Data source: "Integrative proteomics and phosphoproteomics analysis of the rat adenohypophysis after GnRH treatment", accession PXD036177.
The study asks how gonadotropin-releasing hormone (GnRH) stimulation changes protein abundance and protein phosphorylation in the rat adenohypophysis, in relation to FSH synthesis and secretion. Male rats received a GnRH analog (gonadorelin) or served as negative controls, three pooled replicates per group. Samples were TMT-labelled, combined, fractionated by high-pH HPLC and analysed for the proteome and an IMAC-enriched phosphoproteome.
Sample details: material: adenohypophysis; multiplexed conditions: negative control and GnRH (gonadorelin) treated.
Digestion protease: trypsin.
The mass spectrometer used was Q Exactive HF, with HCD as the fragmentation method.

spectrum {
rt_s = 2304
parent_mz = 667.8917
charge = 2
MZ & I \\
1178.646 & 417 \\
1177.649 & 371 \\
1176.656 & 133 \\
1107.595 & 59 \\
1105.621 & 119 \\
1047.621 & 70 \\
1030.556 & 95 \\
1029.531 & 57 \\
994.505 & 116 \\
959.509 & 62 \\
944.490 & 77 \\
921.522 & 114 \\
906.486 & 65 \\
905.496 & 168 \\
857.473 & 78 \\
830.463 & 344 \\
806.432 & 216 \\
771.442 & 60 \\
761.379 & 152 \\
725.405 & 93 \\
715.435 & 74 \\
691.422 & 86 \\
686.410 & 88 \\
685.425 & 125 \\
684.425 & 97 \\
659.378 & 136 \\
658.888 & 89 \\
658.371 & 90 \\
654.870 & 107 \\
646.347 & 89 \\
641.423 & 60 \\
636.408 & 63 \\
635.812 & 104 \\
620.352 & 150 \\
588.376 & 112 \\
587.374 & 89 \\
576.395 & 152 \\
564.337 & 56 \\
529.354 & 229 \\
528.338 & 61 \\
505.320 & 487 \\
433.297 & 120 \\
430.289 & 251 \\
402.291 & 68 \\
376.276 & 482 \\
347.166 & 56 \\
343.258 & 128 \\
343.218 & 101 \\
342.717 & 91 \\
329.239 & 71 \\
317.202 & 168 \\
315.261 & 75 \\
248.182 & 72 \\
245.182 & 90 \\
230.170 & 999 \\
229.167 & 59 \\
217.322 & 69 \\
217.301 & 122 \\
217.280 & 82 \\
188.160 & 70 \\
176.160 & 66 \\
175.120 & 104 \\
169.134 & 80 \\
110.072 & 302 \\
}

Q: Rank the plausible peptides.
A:
- (tmt)-SIVWDEK(tmt) (99%)

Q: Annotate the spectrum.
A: {"intact tag": 230.170, "b1+": 317.202, "y1+": 376.276, "a2+": 402.291, "b2+": 430.289, "y2+": 505.320, "b3+": 529.354, "y3+": 620.352, "precursor-H2O++": 658.888, "precursor-NH3++": 659.378, "b4+": 715.435, "y4+": 806.432, "b5+": 830.463, "y5+": 905.496, "b6+": 959.509}
Likely interfering peptide: (tmt)-LGMDDLSK(tmt), charge 2, m/z 668.88; its peaks: y3+ 576.395, b4+ 646.347, y4+ 691.422, y7+ 994.505